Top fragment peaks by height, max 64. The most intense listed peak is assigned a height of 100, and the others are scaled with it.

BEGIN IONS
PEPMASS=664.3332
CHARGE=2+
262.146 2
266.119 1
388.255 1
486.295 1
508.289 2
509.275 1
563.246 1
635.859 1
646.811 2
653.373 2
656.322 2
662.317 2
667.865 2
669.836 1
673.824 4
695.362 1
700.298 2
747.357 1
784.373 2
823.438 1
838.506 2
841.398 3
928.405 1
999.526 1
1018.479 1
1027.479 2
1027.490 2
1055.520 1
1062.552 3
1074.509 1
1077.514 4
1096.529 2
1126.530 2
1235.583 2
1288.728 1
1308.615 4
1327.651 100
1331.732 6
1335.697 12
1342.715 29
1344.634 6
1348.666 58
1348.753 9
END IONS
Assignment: HQAQAC[Carbamidomethyl]LMLQK 0.60; something else 0.40
Neutral mass: 1326.652 Da
Peak assignments: 388.255: y3; 1062.552: y9

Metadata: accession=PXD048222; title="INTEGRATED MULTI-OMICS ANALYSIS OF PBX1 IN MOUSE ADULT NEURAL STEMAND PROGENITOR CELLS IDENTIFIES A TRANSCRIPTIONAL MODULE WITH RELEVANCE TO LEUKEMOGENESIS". The biological material was derived from Mus musculus. The sample was digested using trypsin. MS instrument: timsTOF Pro 2. Fragment peaks have been charge-reduced to 1+ wherever their charge could be determined.